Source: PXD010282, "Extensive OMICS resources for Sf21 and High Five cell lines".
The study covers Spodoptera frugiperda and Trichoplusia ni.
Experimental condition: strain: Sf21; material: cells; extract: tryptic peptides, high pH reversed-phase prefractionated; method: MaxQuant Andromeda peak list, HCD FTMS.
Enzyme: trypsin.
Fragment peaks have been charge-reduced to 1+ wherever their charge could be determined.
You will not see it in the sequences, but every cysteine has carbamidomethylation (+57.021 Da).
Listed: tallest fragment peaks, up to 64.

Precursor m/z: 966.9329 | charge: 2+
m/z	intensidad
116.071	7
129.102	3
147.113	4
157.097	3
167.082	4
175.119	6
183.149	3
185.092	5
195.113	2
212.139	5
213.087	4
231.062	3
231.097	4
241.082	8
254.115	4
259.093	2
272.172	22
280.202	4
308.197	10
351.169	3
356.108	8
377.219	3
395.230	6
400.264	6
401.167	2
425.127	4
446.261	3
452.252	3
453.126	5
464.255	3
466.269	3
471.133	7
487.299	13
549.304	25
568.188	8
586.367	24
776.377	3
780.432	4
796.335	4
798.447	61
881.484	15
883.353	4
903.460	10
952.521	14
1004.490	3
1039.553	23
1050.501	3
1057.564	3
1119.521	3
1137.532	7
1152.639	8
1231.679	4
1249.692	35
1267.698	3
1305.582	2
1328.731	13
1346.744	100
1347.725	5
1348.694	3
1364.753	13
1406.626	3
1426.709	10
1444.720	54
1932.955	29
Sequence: EEDDPPLSAT[+79.9663]PDVSKPR
Match probability: 99%
Other contenders: none found
Calculated monoisotopic mass: 1931.8514 Da
Error: -0.1 ppm
Share of listed intensity explained: 72%
Bond coverage: 10 of 16
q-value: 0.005
Protein match: LOW QUALITY PROTEIN: enhancer of mRNA-decapping protein 4 (LOC118273582, A0A9R0ENE5)
Location: 561-577
Protein's organism: Spodoptera frugiperda
Annotation: y1 (175.119), int. DP-CO (185.092), int. PP (195.113), int. DP (213.087), int. DD (231.062), a2 (231.097), b2-H2O (241.082), b2 (259.093), y2 (272.172), int. PPL (308.197), b3-H2O (356.108), int. PPLS (395.230), y3 (400.264), int. PPLSA (466.269), b4-H2O (471.133), y4 (487.299), b5-H2O (568.188), y5 (586.367), y7-H2O (780.432), b7 (796.335), y7 (798.447), y8-H3PO4 (881.484), y9-H3PO4 (952.521), y10-H3PO4 (1039.553), y9 (1050.501), y10-H2O (1119.521), y10 (1137.532), y11-H3PO4 (1152.639), y12-H3PO4 (1249.692), y13-H3PO4 (1346.744), y13-H2O (1426.709), y13 (1444.720)